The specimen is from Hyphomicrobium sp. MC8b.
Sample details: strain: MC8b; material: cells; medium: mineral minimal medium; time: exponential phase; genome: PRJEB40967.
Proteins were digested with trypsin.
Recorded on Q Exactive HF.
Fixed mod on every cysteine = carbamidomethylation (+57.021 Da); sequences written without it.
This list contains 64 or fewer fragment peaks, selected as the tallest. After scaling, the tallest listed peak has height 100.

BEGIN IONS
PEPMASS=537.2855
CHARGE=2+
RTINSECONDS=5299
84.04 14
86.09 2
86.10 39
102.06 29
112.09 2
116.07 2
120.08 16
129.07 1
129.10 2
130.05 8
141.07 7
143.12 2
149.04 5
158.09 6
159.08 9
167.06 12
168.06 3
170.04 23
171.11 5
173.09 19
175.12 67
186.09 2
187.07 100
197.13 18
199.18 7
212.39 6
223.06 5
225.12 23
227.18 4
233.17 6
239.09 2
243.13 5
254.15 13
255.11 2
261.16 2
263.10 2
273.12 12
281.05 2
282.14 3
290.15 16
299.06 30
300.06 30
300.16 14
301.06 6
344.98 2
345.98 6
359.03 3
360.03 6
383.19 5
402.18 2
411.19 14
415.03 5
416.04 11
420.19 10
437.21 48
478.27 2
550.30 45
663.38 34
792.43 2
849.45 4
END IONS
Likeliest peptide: [Gln->pyro-Glu]-QLGELLFDR (confident, 99%)
PTMs: cyclisation to pyroglutamate on the N-terminus; Chemical formula: C49H76N12O15; Error: +1.1 ppm; Bond coverage: 7 of 8; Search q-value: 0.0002; Measured neutral mass: 1072.556 Da
Annotated peaks: 175.12 is y1 | 290.15 is y2 | 437.21 is y3 | 550.30 is y4 | 663.38 is y5 | 792.43 is y6 | 849.45 is y7 | 225.12 is b2 | 282.14 is b3 | 411.19 is b4 | 158.09 is y1-NH3 | 273.12 is y2-NH3 | 420.19 is y3-NH3 | 84.04 is a1 | 197.13 is a2 | 254.15 is a3 | 383.19 is a4 | 143.12 is LG-CO internal | 159.08 is GE-CO internal | 171.11 is LG internal | 187.07 is GE internal | 199.18 is LL-CO internal | 227.18 is LL internal | 233.17 is LF-CO internal | 243.13 is EL internal | 261.16 is LF internal | 263.10 is FD internal | 300.16 is LGE internal | 86.10 is Imm-L/I | 102.06 is Imm-E | 112.09 is Imm-R-NH3 | 120.08 is Imm-F